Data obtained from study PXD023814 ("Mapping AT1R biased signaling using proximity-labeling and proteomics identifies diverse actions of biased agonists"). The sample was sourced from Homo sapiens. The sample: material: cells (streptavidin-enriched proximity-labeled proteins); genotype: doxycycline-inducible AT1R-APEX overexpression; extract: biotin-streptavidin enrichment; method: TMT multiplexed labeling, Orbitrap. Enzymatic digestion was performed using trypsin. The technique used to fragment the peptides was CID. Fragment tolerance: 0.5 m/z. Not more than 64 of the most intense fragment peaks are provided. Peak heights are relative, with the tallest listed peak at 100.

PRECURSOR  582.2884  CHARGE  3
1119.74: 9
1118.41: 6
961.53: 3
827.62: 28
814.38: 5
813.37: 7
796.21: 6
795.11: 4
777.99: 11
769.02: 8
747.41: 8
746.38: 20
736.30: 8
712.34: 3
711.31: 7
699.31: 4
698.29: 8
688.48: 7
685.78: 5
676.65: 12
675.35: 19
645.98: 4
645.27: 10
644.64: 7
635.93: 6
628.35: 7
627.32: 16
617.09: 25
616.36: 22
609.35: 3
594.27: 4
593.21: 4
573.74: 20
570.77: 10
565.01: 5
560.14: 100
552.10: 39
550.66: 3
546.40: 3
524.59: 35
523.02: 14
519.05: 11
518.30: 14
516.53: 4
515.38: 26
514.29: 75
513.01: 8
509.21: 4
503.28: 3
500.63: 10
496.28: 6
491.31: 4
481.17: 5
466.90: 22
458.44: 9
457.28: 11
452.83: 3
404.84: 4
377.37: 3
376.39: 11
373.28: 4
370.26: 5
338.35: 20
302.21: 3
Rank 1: (tmt)-IC(cam)DQWDALGSLTH
Posterior probability: 99%
Chemical formula: C73[13C]4H118N19[15N]O24S | Calculated mass: 1743.8453 Da | Mass error: -1.1 ppm | Share of listed intensity explained: 52% | Backbone bonds with an ion: 8 of 12 | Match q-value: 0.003 | From protein: Alpha-actinin-4 (ACTN4, O43707) | Precursor neutral mass: 1743.843 Da | Peptide ends: one end was not made by the enzyme
Peaks accounted for:
- 370.26: y3
- 457.28: y4
- 466.90: b5++
- 496.28: y5-H2O
- 500.63: y9++
- 503.28: b2
- 514.29: y5
- 515.38: y5 iso1
- 524.59: b6++
- 560.14: b7++
- 616.36: b8++
- 627.32: y6
- 628.35: y6 iso1
- 645.27: b9++
- 688.48: b10++
- 698.29: y7
- 699.31: y7 iso1
- 746.38: b4
- 747.41: b4 iso1
- 813.37: y8
- 1118.41: b7